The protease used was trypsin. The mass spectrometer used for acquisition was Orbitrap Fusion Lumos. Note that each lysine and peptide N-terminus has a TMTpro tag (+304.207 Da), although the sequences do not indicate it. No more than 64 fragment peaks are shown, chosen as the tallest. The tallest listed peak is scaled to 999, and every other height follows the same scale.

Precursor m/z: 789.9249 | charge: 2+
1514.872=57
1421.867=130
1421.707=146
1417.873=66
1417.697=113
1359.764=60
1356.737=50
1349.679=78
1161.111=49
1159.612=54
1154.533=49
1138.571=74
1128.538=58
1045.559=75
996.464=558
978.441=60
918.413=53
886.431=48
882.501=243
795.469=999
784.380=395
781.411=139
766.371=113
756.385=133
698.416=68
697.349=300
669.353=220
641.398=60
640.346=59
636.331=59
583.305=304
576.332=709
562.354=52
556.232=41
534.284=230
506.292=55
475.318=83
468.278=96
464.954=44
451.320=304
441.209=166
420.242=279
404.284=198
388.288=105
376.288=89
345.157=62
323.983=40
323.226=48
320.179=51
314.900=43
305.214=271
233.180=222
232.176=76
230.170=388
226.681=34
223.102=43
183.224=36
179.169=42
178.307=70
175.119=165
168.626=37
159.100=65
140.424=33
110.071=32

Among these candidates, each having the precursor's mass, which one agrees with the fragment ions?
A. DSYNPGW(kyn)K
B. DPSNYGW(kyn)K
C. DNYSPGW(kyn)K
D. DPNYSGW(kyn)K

C, peptide DNYSPGW(kyn)K.

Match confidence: 0.90
Interpreted peaks: 305.21: whole tag; 345.16: int(PGW(kyn)); 420.24: b1+; 451.32: y1+; 506.29: a2+; 534.28: b2+; 641.40: y2+; 669.35: a3+; 697.35: b3+; 698.42: y3+; 756.39: a4+; 766.37: b4-H2O+; 781.41: parent-NH3++; 784.38: b4+; 795.47: y4+; 882.50: y5+; 1045.56: y6+; 1128.54: b7+; 1159.61: y7+